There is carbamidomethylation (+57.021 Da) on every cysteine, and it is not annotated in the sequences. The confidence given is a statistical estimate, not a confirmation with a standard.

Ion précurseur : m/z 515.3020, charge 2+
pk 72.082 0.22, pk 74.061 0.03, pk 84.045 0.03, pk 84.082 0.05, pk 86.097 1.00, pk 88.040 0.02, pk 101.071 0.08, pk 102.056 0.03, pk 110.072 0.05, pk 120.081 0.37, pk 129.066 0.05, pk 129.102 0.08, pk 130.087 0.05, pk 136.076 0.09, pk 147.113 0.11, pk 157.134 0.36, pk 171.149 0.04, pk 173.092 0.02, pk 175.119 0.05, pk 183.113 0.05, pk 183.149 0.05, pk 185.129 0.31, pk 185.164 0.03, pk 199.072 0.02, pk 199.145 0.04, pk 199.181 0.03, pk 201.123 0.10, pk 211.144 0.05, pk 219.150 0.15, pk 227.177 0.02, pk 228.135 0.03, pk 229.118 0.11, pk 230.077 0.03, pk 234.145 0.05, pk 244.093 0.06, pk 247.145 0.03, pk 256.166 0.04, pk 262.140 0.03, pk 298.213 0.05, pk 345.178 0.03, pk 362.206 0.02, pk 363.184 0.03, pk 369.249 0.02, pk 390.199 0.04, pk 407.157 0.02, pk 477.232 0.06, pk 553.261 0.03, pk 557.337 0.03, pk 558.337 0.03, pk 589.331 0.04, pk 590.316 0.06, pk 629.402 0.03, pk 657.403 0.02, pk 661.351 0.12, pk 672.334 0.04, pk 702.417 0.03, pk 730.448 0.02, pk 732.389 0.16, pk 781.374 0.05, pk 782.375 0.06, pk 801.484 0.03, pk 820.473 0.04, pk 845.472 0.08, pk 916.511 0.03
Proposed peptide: ALLAALNESK
Conf.: 0.99
Mods: none
Elemental formula: C45H80N12O15
Theoretical neutral mass: 1028.5866 Da
Intensity explained: 56%
Bond coverage: 8 of 9
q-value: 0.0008
Measured neutral mass: 1028.589 Da
Assigned peaks:
imm(L/I)	86.097
a2	157.134
b2	185.129
y7	732.389
y6	661.351
y1	147.113
y8	845.472
y1-18	129.102
internal NE	244.093
y4	477.232
y5	590.316
y2	234.145
y1-17	130.087
imm(K-17)	84.082
b3	298.213
internal LAA	256.166
internal LL-28	199.181
imm(E-18)	84.045
internal LN	228.135
imm(E)	102.056
y3	363.184
y3-18	345.178
internal LL	227.177
b4	369.249

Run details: The proteins were cleaved with trypsin. These are HCD spectra.